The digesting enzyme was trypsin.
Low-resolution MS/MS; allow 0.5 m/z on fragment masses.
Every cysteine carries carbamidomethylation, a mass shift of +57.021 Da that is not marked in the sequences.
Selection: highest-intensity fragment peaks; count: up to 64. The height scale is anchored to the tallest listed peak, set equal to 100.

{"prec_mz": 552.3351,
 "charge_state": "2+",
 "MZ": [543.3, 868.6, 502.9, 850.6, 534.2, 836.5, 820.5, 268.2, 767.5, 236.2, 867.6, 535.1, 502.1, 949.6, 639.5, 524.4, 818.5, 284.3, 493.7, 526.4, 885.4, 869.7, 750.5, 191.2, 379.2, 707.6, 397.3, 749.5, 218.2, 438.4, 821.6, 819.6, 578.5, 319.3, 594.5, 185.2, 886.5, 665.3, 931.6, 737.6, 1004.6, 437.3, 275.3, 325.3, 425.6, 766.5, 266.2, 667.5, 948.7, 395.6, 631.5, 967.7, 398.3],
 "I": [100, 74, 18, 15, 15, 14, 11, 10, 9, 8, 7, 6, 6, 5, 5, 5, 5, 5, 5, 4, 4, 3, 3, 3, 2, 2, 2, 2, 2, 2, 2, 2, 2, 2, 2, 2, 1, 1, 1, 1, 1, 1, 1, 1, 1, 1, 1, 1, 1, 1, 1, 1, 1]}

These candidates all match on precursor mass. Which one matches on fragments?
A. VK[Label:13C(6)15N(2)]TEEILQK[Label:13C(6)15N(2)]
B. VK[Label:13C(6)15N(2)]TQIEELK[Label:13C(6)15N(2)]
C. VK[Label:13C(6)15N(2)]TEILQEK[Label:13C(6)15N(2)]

Option B. Matched b and y fragment ions: 8 for A, 13 for B and 9 for C.

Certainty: very high, 99%
Ions assigned: 236.2 [b2]; 268.2 [y2]; 397.3 [y3]; 502.9 [y8^2]; 526.4 [y4]; 543.3 [precursor-18^2]; 578.5 [b5]; 639.5 [y5]; 707.6 [b6]; 749.5 [y6-18]; 750.5 [y6-17]; 767.5 [y6]; 818.5 [b7-18]; 836.5 [b7]; 850.6 [y7-18]; 868.6 [y7]; 869.7 [y7 iso1]; 949.6 [b8]